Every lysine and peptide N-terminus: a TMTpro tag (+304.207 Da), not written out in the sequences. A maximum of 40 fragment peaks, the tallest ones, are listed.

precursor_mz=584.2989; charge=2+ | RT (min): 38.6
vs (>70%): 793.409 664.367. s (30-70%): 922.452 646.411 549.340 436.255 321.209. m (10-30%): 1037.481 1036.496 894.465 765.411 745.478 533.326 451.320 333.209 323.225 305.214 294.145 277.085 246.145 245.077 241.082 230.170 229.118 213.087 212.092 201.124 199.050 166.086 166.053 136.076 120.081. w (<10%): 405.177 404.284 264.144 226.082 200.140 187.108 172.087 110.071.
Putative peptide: MLDEENI [high, 98%]
Formula: C43[13C]7H83N9[15N]2O18S
Calculated mass: 1166.5814 Da
Error: +1.6 ppm
Intensity explained: 46%
Backbone bonds with an ion: 6 of 6
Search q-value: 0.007
Taxon: Mus musculus
Precursor neutral mass: 1166.583 Da
Order taken from the database: none
Matched peaks:
246.145 → y2
436.255 → b1
549.340 → b2
664.367 → b3
793.409 → b4
922.452 → b5
1036.496 → b6
229.118 → y2-NH3
765.411 → a4
245.077 → internal DE
305.214 → tag ion

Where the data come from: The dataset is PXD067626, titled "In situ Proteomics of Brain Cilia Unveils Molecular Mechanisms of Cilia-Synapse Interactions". Species of origin: Mus musculus. Experimental condition: extract: streptavidin-enriched biotinylated proteins; fraction: fraction 2. The peptides result from digestion with trypsin. Fragmented by HCD.